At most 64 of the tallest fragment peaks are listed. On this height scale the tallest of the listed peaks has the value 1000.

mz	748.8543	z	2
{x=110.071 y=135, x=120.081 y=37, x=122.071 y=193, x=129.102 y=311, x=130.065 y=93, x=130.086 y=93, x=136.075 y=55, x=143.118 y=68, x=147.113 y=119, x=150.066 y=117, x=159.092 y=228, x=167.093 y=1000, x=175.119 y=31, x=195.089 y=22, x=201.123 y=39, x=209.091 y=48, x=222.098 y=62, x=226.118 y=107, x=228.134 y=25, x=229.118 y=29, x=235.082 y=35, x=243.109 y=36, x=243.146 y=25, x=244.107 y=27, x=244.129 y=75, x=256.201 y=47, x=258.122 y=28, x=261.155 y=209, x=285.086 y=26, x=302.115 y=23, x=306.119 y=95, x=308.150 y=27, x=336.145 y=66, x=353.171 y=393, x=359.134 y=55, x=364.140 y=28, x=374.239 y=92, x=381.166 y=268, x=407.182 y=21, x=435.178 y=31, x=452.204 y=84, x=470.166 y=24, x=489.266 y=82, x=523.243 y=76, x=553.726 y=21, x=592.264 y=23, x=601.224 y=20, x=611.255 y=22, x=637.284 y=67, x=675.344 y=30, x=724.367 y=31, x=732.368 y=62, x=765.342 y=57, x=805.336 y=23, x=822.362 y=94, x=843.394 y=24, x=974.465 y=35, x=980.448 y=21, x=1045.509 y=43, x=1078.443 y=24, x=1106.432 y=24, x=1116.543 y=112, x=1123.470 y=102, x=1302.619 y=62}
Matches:
* [+57.0215]-HWAANQGWDLNK (65%)
* H[+57.0215]WAANQGWDLNK (20%)
The fragments leave the site open.
Precursor neutral mass: 1495.694 Da
Fragment assignments for the first candidate: Imm-H at 110.071, y1-H2O at 129.102, y1-NH3 at 130.086, y1 at 147.113, Imm-W at 159.092, a1 at 167.093, b1 at 195.089, internal-DL-CO at 201.123, internal-LN at 228.134, internal-DL at 229.118, internal-NQ at 243.109, y2-H2O at 243.146, internal-GW at 244.107, y2-NH3 at 244.129, internal-WA at 258.122, y2 at 261.155, internal-WD at 302.115, a2 at 353.171, internal-GWD at 359.134, y3 at 374.239, b2 at 381.166, b3 at 452.204, y4 at 489.266, b4 at 523.243, b9-NH3²⁺ at 553.726, b5 at 637.284, y5 at 675.344, y6 at 732.368, b6 at 765.342, b7-NH3 at 805.336, b7 at 822.362, y7-NH3 at 843.394, y8 at 974.465, y9 at 1045.509, y10 at 1116.543, b9 at 1123.470, y11 at 1302.619

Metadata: Sample: Escherichia coli. The protein sample was treated with trypsin for digestion. Fragmentation: HCD; instrument: Q Exactive.